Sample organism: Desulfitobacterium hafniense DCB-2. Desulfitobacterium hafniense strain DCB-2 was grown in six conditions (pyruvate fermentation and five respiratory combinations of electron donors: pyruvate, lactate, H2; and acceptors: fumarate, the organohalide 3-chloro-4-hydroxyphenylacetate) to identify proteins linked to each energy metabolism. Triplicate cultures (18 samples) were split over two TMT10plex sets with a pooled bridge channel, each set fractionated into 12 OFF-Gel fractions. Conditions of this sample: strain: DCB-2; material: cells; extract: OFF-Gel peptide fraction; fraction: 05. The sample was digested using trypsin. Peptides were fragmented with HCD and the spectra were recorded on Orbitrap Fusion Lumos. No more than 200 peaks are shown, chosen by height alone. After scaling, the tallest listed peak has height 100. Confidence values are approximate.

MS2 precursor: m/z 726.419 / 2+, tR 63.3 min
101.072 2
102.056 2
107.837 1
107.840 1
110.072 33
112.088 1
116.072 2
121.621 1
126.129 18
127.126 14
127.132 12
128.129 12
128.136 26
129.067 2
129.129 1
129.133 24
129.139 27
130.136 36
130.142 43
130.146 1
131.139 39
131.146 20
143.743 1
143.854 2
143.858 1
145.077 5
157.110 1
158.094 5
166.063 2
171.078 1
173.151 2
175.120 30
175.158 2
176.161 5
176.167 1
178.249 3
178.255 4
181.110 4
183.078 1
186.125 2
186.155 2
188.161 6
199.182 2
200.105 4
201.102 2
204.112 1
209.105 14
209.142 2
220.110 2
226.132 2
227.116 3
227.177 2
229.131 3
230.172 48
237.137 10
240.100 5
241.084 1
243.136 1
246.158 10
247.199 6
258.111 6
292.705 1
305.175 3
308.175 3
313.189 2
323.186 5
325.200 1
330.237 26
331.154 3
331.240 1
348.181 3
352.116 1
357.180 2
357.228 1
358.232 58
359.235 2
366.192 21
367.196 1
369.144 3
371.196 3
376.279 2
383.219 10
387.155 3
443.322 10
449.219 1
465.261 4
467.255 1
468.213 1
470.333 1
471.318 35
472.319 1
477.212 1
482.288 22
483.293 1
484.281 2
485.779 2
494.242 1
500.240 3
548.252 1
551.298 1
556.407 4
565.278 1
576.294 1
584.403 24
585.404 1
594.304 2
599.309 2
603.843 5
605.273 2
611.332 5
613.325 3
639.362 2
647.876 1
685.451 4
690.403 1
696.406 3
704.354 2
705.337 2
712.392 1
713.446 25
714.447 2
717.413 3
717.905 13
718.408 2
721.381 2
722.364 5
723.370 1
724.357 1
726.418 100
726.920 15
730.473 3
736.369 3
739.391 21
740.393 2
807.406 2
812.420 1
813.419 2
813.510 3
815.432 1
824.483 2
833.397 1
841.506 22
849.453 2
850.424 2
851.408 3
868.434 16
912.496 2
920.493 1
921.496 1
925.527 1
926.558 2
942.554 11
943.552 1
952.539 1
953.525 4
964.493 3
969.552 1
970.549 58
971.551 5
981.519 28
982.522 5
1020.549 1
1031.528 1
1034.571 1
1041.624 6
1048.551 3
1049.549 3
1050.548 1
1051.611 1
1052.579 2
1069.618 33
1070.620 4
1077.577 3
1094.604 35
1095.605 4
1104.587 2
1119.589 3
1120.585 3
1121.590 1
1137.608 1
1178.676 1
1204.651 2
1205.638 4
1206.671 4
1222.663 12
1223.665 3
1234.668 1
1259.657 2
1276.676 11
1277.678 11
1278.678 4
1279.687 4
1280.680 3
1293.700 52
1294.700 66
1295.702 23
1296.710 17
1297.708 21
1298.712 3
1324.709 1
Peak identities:
y1: 175.120
y2: 246.158
y3: 383.219
y4: 482.288
y5: 611.332
y6: 739.391
y7: 868.434
y8: 981.519
y9: 1094.604
b1: 358.232
b2: 471.318
b3: 584.403
b4: 713.446
b5: 841.506
b6: 970.549
b7: 1069.618
b8: 1206.671
b8 2+: 603.843
b9 2+: 639.362
y1-H2O: 157.110
y1-NH3: 158.094
y2-NH3: 229.131
y3-NH3: 366.192
y4-NH3: 465.261
y5-NH3: 594.304
y6-H2O: 721.381
y6-NH3: 722.364
y7-H2O: 850.424
y7-NH3: 851.408
y8-NH3: 964.493
y9-NH3: 1077.577
b5-NH3: 824.483
b6-H2O: 952.539
b6-NH3: 953.525
b7-H2O: 1051.611
a1: 330.237
a2: 443.322
a3: 556.407
a4: 685.451
a5: 813.510
a6: 942.554
a7: 1041.624
a8: 1178.676
p-H2O 2+: 717.413
p-NH3 2+: 717.905
p 2+: 726.418
int HA-CO: 181.110
int II-CO: 199.182
int HA: 209.105
int VH-CO: 209.142
int II: 227.177
int VH: 237.137
int EQ-H2O: 240.100
int IE: 243.136
int EQ: 258.111
int VHA: 308.175
int QEV: 357.180
int EQE-H2O: 369.144
int IEQ: 371.196
int EQE: 387.155
int IIEQ: 484.281
int QEVH: 494.242
int IEQE: 500.240
Q immonium: 101.072
E immonium: 102.056
H immonium: 110.072
R-NH3 immonium: 112.088
intact tag: 230.172
reporter ion: 126.129
reporter ion: 127.126
reporter ion: 127.132
reporter ion: 128.129
reporter ion: 128.136
reporter ion: 129.129
reporter ion: 129.133
reporter ion: 129.139
reporter ion: 130.136
reporter ion: 130.142
reporter ion: 130.146
reporter ion: 131.139
reporter ion: 131.146
a1 iso1: 331.240
b1 iso1: 359.235
y3-NH3 iso1: 367.196
b2 iso1: 472.319
y4 iso1: 483.293
b3 iso1: 585.404
b4 iso1: 714.447
p-NH3 2+ iso1: 718.408
y6-NH3 iso1: 723.370
p 2+ iso1: 726.920
y6 iso1: 740.393
a6 iso1: 943.552
b6 iso1: 971.551
y8 iso1: 982.522
b7 iso1: 1070.620
y9 iso1: 1095.605
Peptide call: (+229.16)-QIIEQEVHAR [firm]
PTMs: a TMT 6/10/11-plex tag on the N-terminus
Chemical formula: C60[13C]4H107N18[15N]O19
Monoisotopic mass: 1450.8095 Da
Share of listed intensity explained: 74%
Backbone bonds with an ion: 9 of 9
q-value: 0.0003
From protein: Protein-arginine kinase (mcsB, B8G1T2)
Neutral mass: 1450.823 Da